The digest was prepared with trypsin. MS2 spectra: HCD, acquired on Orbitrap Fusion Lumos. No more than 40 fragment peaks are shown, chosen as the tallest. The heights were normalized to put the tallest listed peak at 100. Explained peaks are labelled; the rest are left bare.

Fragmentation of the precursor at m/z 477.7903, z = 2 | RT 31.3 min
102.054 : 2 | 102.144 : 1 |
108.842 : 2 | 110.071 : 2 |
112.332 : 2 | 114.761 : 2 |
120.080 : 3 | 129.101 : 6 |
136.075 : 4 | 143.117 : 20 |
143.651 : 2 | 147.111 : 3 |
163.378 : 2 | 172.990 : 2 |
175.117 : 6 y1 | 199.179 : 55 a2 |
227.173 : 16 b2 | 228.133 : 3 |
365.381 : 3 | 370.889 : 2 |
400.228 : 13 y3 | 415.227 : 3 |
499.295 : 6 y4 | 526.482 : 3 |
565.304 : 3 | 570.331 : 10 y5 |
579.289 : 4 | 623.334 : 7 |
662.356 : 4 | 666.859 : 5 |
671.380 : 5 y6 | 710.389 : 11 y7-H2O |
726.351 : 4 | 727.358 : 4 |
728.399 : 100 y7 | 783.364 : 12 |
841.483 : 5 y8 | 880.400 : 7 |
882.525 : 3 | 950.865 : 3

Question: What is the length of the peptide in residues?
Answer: Residue count: 9.

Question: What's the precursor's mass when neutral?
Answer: With 1.00728 as the proton mass, (m/z − 1.00728) × 2 = 953.566 Da.

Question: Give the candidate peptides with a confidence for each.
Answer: LIGTAVPQR
Match confidence: very high, 99%
Could also be: none

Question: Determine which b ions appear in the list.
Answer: b2.

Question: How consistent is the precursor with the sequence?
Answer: The computed m/z is 477.7902; the error is therefore +0.2 ppm.

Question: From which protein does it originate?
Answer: Microtubule-associated protein RP/EB family member 3 (MAPRE3, Q9UPY8), residues 152 to 160.

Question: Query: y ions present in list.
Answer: y1, y3, y4, y5, y6, y7 and y8.